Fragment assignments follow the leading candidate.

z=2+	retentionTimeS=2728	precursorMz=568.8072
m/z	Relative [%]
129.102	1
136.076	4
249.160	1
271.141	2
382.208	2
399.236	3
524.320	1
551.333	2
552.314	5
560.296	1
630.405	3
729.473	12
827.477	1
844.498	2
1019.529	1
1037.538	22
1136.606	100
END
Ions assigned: y6 (729.473) | y7 (844.498) | b8 (1019.529) | y7-NH3 (827.477) | precursor-NH3²⁺ (560.296) | precursor (1136.606) | imm Y (136.076)
ID: YEDIRVSRV
Est. probability: 0.90
Competing matches: none
Modifications: none | Calculated monoisotopic mass: 1135.5986 Da | Precursor mass error: +1.1 ppm | Matched intensity: 74% | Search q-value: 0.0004 | Protein: Coronin-1B (CORO1B, Q9BR76) | Taxon: Homo sapiens | Measured neutral mass: 1135.600 Da

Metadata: The analysed material came from Homo sapiens. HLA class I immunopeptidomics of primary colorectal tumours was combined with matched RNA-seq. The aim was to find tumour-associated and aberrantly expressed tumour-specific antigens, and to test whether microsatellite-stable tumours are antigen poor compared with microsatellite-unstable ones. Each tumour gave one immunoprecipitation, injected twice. Take into account that no protease digestion was applied to these peptides. MS/MS acquired on Orbitrap Ascend.